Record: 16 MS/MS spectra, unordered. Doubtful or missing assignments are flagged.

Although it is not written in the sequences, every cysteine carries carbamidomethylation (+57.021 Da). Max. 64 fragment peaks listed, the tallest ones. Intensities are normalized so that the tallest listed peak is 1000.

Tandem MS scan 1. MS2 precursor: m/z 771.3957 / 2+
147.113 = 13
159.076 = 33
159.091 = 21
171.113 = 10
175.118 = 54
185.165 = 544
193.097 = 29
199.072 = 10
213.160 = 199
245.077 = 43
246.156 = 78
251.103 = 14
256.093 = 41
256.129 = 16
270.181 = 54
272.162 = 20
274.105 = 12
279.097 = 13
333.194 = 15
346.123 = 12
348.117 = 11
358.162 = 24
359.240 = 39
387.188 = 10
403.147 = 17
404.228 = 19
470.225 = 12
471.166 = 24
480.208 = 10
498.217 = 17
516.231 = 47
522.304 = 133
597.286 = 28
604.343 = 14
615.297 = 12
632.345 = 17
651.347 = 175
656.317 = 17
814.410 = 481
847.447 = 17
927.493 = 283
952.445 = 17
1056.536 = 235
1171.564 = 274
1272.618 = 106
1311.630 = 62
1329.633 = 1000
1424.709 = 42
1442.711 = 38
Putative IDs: {"VLGTDELYEYIAR": 0.99}
Molecular formula: C70H108N16O23; Measured neutral mass: 1540.777 Da
Ions assigned: y1 at 175.12, y2 at 246.16, y3 at 359.24, y4 at 522.30, y5 at 651.35, y6 at 814.41, y7 at 927.49, y8 at 1056.54, y9 at 1171.56, y10 at 1272.62, y11 at 1329.63, y12 at 1442.71, b2 at 213.16, b3 at 270.18, b6 at 615.30, y11-18 at 1311.63, y11-18^2 at 656.32, y12-18 at 1424.71, b6-18 at 597.29, a2 at 185.17, internal-GT at 159.08, internal-LG at 171.11, internal-DE at 245.08, internal-GTD-18 at 256.09, internal-LGT at 272.16, internal-GTD at 274.11, internal-TDE at 346.12, internal-DEL at 358.16, internal-LGTD at 387.19, internal-GTDE at 403.15

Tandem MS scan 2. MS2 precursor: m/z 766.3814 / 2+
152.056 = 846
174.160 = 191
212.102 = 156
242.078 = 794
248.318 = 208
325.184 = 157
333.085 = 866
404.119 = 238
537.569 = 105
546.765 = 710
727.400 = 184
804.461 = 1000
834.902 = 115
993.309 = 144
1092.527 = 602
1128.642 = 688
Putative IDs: {"DCGAPNIPVYALNK": 0.60}
Measured neutral mass: 1530.748 Da
Ions assigned: y7 at 804.46, y10 at 1128.64, b3 at 333.09, b4 at 404.12, internal-PNI at 325.18

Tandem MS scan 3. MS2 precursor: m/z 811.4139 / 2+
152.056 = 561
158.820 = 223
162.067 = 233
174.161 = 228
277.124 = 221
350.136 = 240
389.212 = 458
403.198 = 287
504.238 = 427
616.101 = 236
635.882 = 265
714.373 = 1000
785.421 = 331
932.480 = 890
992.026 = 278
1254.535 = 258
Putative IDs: {"EYGVQLFAPLDQGGK": 0.90}
Molecular formula: C74H112N18O23; Measured neutral mass: 1620.813 Da
Ions assigned: y4 at 389.21, y5 at 504.24, y7 at 714.37, y8 at 785.42, y9 at 932.48, b3 at 350.14

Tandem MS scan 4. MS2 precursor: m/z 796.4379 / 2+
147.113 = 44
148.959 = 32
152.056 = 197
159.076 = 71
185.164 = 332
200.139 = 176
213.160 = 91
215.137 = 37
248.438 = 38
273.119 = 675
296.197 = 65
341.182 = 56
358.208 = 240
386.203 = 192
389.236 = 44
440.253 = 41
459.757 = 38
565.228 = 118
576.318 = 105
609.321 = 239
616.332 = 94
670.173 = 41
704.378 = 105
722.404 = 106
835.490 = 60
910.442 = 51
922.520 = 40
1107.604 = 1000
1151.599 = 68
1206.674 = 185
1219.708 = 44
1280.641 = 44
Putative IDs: {"SANLVGQSIIGYLEK": 0.99}
Molecular formula: C71H118N18O23; Measured neutral mass: 1590.861 Da
Ions assigned: y1 at 147.11, y3 at 389.24, y5 at 609.32, y6 at 722.40, y7 at 835.49, y8 at 922.52, y10 at 1107.60, y11 at 1206.67, b2 at 159.08, b3 at 273.12, b4 at 386.20, a4 at 358.21, internal-LV-28 at 185.16, internal-LV at 213.16

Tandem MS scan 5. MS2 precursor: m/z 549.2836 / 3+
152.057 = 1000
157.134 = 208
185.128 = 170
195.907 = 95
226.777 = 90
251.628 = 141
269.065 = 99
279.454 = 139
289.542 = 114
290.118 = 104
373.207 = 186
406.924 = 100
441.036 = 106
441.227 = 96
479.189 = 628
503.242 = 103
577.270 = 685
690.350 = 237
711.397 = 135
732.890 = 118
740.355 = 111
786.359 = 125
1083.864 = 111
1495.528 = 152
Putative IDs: {"[Gln->pyro-Glu]-QAHSLGLMNPQIPEK": 0.90}
Molecular formula: C72H116N20O22S; Measured neutral mass: 1644.829 Da
Ions assigned: y3 at 373.21, y6 at 711.40, b6 at 577.27, b7 at 690.35, b3-17^2 at 152.06, b5-18^2 at 251.63

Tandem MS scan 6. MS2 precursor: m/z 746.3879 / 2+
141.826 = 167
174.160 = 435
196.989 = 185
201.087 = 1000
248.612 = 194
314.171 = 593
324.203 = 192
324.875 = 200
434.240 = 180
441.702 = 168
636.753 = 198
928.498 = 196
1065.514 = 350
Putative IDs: {"AELLTQSVTDWTK": 0.90}
Molecular formula: C66H106N16O23; Measured neutral mass: 1490.761 Da
Ions assigned: y3 at 434.24, y9 at 1065.51, b2 at 201.09, b3 at 314.17

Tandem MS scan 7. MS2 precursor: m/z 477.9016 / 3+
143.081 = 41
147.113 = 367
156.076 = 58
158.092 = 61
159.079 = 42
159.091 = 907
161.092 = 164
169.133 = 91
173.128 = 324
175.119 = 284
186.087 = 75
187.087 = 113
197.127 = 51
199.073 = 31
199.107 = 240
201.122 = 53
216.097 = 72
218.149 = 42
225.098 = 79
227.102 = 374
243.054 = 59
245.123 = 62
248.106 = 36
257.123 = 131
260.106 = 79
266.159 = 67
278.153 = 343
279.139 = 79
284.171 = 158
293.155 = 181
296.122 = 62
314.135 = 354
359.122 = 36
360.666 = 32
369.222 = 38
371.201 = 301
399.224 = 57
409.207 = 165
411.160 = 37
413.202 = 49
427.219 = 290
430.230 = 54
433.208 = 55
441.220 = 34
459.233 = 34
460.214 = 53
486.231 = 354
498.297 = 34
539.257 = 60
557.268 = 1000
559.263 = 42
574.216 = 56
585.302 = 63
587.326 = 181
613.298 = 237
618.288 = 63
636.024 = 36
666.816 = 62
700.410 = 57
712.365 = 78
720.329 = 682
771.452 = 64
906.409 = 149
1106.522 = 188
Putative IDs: {"VPESLWYADSHK": 0.99}
Molecular formula: C66H94N16O20; Measured neutral mass: 1430.683 Da
Ions assigned: y1 at 147.11, y2 at 284.17, y3 at 371.20, y4 at 486.23, y5 at 557.27, y5^2 at 279.14, y6 at 720.33, y6^2 at 360.67, y7 at 906.41, y9 at 1106.52, y10^2 at 618.29, y11^2 at 666.82, b2 at 197.13, b4 at 413.20, b6 at 712.37, y2-18 at 266.16, y5-18 at 539.26, a2 at 169.13, internal-SL-28 at 173.13, internal-PE-28 at 199.11, internal-SL at 201.12, internal-SH at 225.10, internal-PE at 227.10, internal-PES-18 at 296.12, internal-PES at 314.14, internal-ADSH at 411.16, internal-PESL at 427.22, internal-PESLW at 613.30, Imm-W at 159.09

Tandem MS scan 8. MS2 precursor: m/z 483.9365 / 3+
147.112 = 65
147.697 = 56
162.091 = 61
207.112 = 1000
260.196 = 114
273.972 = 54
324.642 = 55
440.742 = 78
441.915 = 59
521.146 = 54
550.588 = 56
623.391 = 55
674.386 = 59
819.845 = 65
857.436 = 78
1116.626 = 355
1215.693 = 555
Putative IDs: {"SFVSEIIREEIK": 0.90}
Molecular formula: C65H108N16O21; Measured neutral mass: 1448.788 Da
Ions assigned: y1 at 147.11, y2 at 260.20, y5 at 674.39, y9 at 1116.63, y10 at 1215.69, a2 at 207.11

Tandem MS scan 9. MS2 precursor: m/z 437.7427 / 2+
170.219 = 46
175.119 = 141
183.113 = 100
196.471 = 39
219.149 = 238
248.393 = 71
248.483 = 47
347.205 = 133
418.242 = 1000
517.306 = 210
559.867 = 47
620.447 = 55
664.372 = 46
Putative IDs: {"[Gln->pyro-Glu]-QVFVATAR": 0.99}
Molecular formula: C40H63N11O11; Measured neutral mass: 873.471 Da
Ions assigned: y1 at 175.12, y3 at 347.21, y4 at 418.24, y5 at 517.31, y6 at 664.37, a2 at 183.11

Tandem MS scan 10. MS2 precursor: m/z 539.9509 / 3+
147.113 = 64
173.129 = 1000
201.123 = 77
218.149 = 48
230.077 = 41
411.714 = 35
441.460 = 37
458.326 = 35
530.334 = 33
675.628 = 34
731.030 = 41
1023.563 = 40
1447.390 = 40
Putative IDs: {"SLNDNFFHIIQAAK": 0.90}
Molecular formula: C74H112N20O21; Measured neutral mass: 1616.831 Da
Ions assigned: y1 at 147.11, y2 at 218.15, y5 at 530.33, b2 at 201.12, a2 at 173.13, internal-ND at 230.08

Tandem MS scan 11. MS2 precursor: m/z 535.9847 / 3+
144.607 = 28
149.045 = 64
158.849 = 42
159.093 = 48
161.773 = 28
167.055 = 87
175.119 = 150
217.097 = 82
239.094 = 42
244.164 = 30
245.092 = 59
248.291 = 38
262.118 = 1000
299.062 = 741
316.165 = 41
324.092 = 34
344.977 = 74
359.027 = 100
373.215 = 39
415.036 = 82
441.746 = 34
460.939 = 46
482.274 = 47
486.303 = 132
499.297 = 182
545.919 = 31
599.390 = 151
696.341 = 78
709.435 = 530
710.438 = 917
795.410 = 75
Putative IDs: {"QRGEGPAVLVLLPTR": 0.90}
Molecular formula: C71H124N22O20; Measured neutral mass: 1604.932 Da
Ions assigned: y1 at 175.12, y3 at 373.22, y4 at 486.30, y5 at 599.39, b7 at 696.34, b8 at 795.41

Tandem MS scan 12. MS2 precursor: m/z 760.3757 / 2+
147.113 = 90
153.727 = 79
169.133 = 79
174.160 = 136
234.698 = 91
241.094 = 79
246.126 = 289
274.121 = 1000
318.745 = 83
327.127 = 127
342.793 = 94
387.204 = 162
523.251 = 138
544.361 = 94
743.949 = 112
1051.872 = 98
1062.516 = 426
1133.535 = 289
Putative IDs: {"ICIAPNDFLDDVK": 0.90}
Molecular formula: C67H106N16O22S; Measured neutral mass: 1518.737 Da
Ions assigned: y1 at 147.11, y9 at 1062.52, y10 at 1133.54, b2 at 274.12, b3 at 387.20, y9-17^2 at 523.25, a2 at 246.13, internal-PND at 327.13

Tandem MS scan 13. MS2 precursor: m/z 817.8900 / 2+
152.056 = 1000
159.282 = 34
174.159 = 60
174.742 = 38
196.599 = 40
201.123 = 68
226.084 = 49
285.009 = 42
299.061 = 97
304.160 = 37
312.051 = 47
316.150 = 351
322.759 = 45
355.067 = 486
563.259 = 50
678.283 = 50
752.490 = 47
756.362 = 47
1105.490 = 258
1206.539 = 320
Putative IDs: {"LSDITGQLEDMQER": 0.99}
Molecular formula: C66H111N19O27S; Measured neutral mass: 1633.765 Da
Ions assigned: y2 at 304.16, y4 at 563.26, y5 at 678.28, y9 at 1105.49, y10 at 1206.54, b2 at 201.12, b3 at 316.15

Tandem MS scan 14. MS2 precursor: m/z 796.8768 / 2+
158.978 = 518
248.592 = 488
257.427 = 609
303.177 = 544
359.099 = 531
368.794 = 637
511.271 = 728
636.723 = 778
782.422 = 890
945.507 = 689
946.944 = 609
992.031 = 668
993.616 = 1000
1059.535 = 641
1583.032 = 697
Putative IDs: {"EEFQNYSALAHQR": 0.90}
Molecular formula: C69H101N21O23; Measured neutral mass: 1591.739 Da
Ions assigned: y2 at 303.18, y4 at 511.27, y7 at 782.42, y8 at 945.51, y9 at 1059.54

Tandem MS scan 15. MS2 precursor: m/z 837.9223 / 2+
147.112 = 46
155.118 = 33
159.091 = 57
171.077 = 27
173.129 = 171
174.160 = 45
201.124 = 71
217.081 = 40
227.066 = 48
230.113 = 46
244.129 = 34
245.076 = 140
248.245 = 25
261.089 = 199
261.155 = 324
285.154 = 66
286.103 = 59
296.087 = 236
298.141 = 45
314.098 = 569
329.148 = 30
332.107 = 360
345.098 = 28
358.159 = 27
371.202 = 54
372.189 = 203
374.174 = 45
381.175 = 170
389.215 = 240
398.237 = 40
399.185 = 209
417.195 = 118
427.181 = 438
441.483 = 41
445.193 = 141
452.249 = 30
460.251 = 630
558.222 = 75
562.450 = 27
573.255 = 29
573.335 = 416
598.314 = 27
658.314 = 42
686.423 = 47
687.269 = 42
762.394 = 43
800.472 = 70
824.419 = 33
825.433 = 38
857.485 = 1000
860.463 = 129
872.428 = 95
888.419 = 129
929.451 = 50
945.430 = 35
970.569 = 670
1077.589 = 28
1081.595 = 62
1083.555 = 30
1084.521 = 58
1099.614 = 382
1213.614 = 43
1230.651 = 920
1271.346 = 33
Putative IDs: {"EDSIMELGNILAQNK": 0.99}
Molecular formula: C70H119N19O26S; Measured neutral mass: 1673.830 Da
Ions assigned: y1 at 147.11, y2 at 261.16, y3 at 389.22, y4 at 460.25, y5 at 573.34, y6 at 686.42, y7 at 800.47, y8 at 857.49, y9 at 970.57, y10 at 1099.61, y11 at 1230.65, b2 at 245.08, b3 at 332.11, b4 at 445.19, y2-17 at 244.13, y3-18 at 371.20, y3-17 at 372.19, y10-18 at 1081.60, y11-17 at 1213.61, b2-18 at 227.07, b3-18 at 314.10, b4-18 at 427.18, b5-18 at 558.22, b6-18 at 687.27, a2 at 217.08, a4 at 417.20, internal-SI-28 at 173.13, internal-SI at 201.12, internal-ME at 261.09, internal-LGN at 285.15, internal-IME at 374.17, internal-LGNI at 398.24

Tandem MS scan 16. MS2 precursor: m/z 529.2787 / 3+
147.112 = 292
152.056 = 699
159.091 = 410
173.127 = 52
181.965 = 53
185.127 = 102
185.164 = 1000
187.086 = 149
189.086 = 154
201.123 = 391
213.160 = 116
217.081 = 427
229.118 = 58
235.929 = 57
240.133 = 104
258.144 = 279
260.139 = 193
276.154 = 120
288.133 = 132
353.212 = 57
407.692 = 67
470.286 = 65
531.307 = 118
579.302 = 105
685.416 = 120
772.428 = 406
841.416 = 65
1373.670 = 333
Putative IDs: {"VLSEVENHFGVVEK": 0.90}
Molecular formula: C71H112N18O23; Measured neutral mass: 1584.814 Da
Ions assigned: y1 at 147.11, y2 at 276.15, y5 at 531.31, y10^2 at 579.30, y12 at 1373.67, b2 at 213.16, y2-18 at 258.14, a2 at 185.16

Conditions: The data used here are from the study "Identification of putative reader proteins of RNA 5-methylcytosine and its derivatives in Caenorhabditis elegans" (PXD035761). The origin of the sample is Caenorhabditis elegans. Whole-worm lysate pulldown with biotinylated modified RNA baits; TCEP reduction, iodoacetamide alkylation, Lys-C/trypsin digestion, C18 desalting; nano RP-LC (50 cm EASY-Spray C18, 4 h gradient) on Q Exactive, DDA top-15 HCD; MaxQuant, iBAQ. The enzyme used for digestion was trypsin. Spectra from Q Exactive. Fragment peaks have been charge-reduced to 1+ wherever their charge could be determined.